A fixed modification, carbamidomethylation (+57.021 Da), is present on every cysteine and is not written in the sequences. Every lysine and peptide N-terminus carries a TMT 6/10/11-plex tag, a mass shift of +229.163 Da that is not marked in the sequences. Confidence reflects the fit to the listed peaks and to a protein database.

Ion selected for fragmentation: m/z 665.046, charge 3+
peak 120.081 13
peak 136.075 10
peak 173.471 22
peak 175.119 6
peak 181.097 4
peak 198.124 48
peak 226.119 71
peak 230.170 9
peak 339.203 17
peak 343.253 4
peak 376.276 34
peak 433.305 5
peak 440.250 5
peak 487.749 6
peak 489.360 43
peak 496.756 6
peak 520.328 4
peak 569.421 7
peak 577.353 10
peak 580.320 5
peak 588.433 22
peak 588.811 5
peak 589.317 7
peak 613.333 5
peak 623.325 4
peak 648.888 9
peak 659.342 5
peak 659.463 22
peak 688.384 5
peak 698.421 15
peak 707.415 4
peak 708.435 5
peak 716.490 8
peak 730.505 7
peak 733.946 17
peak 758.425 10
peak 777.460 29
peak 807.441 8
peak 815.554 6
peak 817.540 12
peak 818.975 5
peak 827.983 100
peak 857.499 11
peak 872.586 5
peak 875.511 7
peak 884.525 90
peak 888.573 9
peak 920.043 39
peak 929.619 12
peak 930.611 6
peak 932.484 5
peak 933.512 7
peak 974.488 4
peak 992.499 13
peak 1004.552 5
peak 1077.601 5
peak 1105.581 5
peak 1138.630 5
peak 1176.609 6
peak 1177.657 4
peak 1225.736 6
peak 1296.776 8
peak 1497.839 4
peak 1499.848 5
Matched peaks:
120.081 → immonium F
230.170 → cleaved tag
343.253 → b1
376.276 → y1
433.305 → y2
520.328 → y3
569.421 → b3
577.353 → y4
688.384 → y5-18
716.490 → b4
807.441 → y6
815.554 → b5
872.586 → b6
929.619 → b7
Match: ILLFVGGPCTEGSGK
How sure: 0.90
Chemical formula: C84[13C]8H151N19[15N]2O25S
Explained intensity: 15%
Backbone bonds with an ion: 11 of 14
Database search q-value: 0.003
From protein: Protein transport protein SEC23 (CHLRE_03g180850v5, A8JH39)
Taxon: Chlamydomonas reinhardtii
Neutral mass: 1992.116 Da
Stretches of unproven order: P8-C9, T10-E11

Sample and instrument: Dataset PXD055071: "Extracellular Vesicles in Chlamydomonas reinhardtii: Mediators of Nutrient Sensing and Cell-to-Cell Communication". The sample comes from Chlamydomonas reinhardtii. Sample details: material: extracellular vesicles from culture medium. The proteins were cleaved with trypsin. Acquisition details: instrument Orbitrap Fusion, fragmentation HCD.